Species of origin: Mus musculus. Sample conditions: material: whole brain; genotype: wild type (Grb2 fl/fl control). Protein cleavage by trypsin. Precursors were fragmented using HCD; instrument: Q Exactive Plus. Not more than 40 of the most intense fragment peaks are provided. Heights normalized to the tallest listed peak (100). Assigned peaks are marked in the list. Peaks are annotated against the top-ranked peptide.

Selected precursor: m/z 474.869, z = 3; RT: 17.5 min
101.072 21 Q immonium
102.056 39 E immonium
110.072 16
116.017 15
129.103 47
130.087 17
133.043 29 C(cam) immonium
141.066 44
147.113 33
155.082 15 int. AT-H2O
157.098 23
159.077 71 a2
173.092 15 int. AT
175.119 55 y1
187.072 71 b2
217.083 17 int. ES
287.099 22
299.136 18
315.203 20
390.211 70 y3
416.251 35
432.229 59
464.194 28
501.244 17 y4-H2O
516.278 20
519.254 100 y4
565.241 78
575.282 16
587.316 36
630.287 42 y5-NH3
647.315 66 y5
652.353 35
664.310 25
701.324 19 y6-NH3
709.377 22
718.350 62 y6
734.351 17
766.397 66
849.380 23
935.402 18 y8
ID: GEEATGC[+57.0215]AQESQR (confidence 99%)
Mods: carbamidomethylation on C7 | Chemical formula: C53H87N19O25S | Theoretical neutral mass: 1421.5841 Da | Explained intensity: 50% | Bond coverage: 7 of 12 | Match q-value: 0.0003 | Protein match: CaM kinase-like vesicle-associated protein (Camkv, Q3UHL1) | Taxon: Mus musculus | Residues whose order the peaks leave open: G1-E2, E3-T5, G6-C7, S11-Q12